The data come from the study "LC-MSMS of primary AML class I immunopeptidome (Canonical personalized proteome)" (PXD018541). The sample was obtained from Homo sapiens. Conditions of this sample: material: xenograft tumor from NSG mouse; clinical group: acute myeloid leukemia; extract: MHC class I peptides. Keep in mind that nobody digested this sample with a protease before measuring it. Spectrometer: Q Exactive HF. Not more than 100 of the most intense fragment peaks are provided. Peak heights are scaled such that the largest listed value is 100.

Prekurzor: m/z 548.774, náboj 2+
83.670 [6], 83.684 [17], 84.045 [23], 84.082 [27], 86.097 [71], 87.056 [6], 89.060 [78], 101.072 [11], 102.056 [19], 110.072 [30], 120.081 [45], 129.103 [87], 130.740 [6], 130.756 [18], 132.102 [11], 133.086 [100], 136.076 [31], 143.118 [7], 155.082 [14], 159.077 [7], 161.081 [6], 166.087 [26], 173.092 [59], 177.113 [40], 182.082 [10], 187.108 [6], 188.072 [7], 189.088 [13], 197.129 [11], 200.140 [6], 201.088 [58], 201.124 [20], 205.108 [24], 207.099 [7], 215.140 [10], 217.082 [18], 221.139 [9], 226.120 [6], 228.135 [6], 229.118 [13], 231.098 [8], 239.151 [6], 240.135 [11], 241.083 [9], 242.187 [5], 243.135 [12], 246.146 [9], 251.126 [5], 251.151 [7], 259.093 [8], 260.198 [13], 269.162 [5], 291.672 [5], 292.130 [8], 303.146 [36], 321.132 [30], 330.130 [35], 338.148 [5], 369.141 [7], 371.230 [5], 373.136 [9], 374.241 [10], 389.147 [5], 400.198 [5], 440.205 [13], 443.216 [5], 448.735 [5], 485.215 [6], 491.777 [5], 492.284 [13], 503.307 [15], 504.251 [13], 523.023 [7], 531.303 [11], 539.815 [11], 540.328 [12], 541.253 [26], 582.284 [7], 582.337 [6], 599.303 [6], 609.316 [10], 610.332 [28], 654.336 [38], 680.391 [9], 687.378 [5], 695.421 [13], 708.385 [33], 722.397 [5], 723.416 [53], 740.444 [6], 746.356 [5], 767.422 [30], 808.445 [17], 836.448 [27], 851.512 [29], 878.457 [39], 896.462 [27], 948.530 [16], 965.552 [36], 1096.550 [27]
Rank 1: AEELLTHHF (99%)
Mods: none | Theoretical neutral mass: 1095.5349 Da | Bond coverage: 7 of 8 | Source protein: Mitogen-activated protein kinase kinase kinase 3 (MAP3K3, Q99759) | Protein positions: 613-621 | Organism: Homo sapiens | Precursor neutral mass: 1095.533 Da
Peak annotations: 86.097: L/I immonium, 173.092: a2, 201.088: b2, 120.081: F immonium, 878.457: y7-18, 654.336: y5, 303.146: y2, 330.130: b3, 110.072: H immonium, 767.422: y6, 896.462: y7, 1096.550: parent, 541.253: y4, 166.087: y1, 84.045: E-18 immonium, 102.056: E immonium, 504.251: y8-18^2, 440.205: y3, 448.735: y7^2, 443.216: b4